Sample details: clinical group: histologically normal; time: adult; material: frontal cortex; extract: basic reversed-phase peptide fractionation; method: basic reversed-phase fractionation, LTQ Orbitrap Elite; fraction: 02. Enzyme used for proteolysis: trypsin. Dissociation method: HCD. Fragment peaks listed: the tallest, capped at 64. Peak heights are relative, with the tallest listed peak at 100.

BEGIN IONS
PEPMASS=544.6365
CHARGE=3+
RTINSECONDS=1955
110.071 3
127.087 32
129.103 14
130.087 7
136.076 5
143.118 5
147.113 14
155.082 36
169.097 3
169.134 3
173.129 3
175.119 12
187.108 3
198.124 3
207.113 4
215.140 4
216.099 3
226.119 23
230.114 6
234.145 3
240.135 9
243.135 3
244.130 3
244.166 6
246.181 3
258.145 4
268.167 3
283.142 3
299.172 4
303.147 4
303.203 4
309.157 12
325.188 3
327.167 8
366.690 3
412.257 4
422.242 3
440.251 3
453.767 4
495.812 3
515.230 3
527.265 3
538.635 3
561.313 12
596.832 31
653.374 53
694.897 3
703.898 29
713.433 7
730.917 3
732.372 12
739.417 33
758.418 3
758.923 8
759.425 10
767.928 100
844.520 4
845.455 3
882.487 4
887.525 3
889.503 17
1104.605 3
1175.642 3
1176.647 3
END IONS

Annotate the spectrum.
175.119 [y(1) +R], 653.374 [y(6)], 453.767 [y(8)(2+) +PR], 561.313 [y(10)(2+) +SQ], 596.832 [y(11)(2+) +A], 703.898 [y(13)(2+) +TL], 739.417 [y(14)(2+) +A], 767.928 [y(15)(2+) +G], 155.082 [b(2) +PG], 226.119 [b(3) +A], 327.167 [b(4) +T], 440.251 [b(5) +L], 889.503 [y(8)-NH3], 694.897 [y(13)-H2O(2+)], 758.923 [y(15)-H2O(2+)], 309.157 [b(4)-H2O], 422.242 [b(5)-H2O], 127.087 [a(2)], 198.124 [a(3)], 299.172 [a(4)], 412.257 [a(5)], 538.635 [prec-H2O(3+)], 215.140 [internal TL], 216.099 [internal SQ], 230.114 [internal GAT], 325.188 [internal PVQ], 759.425 [y(15)-H2O(2+) 13C]

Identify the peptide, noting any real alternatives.
PGATLASQPRPPVQGR (prob. 0.99)

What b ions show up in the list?
b2, b3, b4 and b5.

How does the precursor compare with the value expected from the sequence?
The computed m/z is 544.6374; the error is therefore -1.6 ppm.